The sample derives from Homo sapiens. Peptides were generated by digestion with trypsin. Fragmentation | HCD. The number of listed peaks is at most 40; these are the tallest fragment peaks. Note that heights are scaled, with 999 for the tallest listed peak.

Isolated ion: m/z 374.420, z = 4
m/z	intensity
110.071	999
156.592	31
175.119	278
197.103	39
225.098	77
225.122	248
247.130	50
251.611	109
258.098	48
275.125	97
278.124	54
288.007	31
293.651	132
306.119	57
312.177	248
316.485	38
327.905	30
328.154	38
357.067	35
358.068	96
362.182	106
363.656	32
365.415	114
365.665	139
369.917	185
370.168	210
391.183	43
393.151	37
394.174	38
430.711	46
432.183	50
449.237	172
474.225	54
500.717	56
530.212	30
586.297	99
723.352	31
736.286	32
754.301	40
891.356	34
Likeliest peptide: EGHSHSHHHHHR
Confidence: 0.99
Calculated mass: 1493.6522 Da
Intensity explained: 81%
Protein match: Pre-B-cell leukemia transcription factor-interacting protein 1 (PBXIP1, Q96AQ6)
Location: 719-730
Organism: Homo sapiens
Residues whose order the peaks leave open: E1-G2, S4-H5
Fragment assignments: imm H 110.071, y2++ 156.592, y1 175.119, internal HS-CO 197.103, internal HS 225.098, y3++ 225.122, internal HH-CO 247.130, internal HH 275.125, y4++ 293.651, b3-H2O 306.119, y2 312.177, y7+++ 316.485, y10++++ 327.905, y10++++ isotope 328.154, y5++ 362.182, precursor-H2O++++ 369.917, precursor-NH3++++ 370.168, y9+++ 391.183, b4-H2O 393.151, y6++ 430.711, y3 449.237, y7++ 474.225, b5-H2O 530.212, y4 586.297, y5 723.352, b7-H2O 754.301, b8-H2O 891.356